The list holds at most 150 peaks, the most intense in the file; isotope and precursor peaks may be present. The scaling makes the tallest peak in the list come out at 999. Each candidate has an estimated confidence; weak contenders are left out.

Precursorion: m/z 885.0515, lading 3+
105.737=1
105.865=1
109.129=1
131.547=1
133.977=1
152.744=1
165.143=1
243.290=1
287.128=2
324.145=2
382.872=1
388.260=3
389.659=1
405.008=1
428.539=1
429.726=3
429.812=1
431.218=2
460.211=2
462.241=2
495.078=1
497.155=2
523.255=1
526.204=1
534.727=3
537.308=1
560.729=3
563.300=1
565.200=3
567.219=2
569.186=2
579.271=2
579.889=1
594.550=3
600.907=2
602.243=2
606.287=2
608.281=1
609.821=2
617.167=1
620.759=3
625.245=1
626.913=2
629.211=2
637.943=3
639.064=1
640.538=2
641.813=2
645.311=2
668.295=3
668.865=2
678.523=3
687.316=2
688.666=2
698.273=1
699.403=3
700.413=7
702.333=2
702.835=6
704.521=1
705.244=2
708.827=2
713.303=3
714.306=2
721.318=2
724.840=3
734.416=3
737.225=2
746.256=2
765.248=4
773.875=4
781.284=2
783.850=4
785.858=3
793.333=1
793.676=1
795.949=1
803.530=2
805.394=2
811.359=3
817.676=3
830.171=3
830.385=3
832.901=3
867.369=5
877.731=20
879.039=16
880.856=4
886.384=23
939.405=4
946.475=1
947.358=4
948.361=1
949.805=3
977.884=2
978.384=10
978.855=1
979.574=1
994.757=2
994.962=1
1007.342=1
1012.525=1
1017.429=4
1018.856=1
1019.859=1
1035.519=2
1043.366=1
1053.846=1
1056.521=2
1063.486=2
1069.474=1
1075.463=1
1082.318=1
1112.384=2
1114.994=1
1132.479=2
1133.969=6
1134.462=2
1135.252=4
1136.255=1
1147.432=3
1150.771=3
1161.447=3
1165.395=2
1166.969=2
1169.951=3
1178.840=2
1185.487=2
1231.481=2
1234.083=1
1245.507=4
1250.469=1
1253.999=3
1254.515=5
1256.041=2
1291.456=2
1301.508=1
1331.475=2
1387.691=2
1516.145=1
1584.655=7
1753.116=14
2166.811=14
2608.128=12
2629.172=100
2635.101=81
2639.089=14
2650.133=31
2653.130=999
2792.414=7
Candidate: FGGKDTDGDGIYDKDDAC[+57.0215]PDVAGLK + an aluminium ion in place of three protons (+23.958 Da) (site open) [weak]
Labelled peaks: 2653.130 = precursor; 879.039 = precursor-H2O+++; 2166.811 = b20; 783.850 = y14++; 1245.507 = b24-NH3++; 388.260 = y4; 1253.999 = b24++; 699.403 = y7; 702.333 = y13++; 977.884 = b18++; 1132.479 = y21++; 721.318 = b7; 606.287 = b6; 523.255 = y10++; 1250.469 = b12

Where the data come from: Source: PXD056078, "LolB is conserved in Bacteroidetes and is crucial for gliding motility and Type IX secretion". The sample comes from Flavobacterium johnsoniae. Digested with trypsin. Instrument = timsTOF Pro.